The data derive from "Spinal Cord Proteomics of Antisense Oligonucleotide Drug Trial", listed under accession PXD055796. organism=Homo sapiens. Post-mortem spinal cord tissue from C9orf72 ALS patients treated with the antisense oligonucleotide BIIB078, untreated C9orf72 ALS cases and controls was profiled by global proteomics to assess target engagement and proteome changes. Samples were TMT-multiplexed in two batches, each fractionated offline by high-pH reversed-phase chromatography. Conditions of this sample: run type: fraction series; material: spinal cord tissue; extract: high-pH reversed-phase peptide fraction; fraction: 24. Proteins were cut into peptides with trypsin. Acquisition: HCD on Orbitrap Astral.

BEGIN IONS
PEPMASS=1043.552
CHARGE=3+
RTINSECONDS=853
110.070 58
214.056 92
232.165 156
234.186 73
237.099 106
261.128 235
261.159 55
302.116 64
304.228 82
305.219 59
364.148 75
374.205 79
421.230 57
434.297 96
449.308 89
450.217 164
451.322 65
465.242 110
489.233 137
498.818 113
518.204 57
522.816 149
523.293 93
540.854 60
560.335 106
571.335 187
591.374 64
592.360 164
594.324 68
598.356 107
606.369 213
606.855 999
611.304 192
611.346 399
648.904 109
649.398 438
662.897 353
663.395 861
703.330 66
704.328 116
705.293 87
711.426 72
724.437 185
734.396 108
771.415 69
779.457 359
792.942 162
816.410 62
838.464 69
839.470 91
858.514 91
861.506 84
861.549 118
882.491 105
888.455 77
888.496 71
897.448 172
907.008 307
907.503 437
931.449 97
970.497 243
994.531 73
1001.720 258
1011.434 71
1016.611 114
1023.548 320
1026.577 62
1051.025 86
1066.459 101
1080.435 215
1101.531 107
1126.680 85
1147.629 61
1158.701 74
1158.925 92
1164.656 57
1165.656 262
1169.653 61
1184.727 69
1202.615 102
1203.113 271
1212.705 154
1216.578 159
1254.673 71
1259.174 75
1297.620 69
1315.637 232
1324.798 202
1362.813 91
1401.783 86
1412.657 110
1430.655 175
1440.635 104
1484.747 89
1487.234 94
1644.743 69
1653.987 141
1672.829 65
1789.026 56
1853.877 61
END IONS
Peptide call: [TMTpro]-C[Carbamidomethyl]FK[TMTpro]PALPYLDVDMMDIC[Carbamidomethyl]K[TMTpro] (secure)
Modified residues: a TMTpro tag on the N-terminus, carbamidomethylation on C1, a TMTpro tag on K3, carbamidomethylation on C17 and a TMTpro tag on K18; Bond coverage: 15 of 17; Protein's organism: Homo sapiens; Measured neutral mass: 3127.634 Da; Order not fixed by the main ion series: P7-L9
What each peak is: 374.205 int(LPY); 434.297 y1-NH3; 451.322 y1; 465.242 b1; 489.233 int(PYLD); 522.816 b3++; 571.335 b4++; 594.324 y2-NH3; 606.855 b5++; 611.346 y2; 663.395 b6++; 703.330 int(PYLDVD); 724.437 y3; 839.470 y4; 907.503 b10++; 970.497 y5; 1016.611 a3; 1101.531 y6; 1203.113 b15++; 1212.705 b5; 1216.578 y7; 1259.174 y16++; 1297.620 y8-H2O; 1315.637 y8; 1412.657 y9-H2O; 1430.655 y9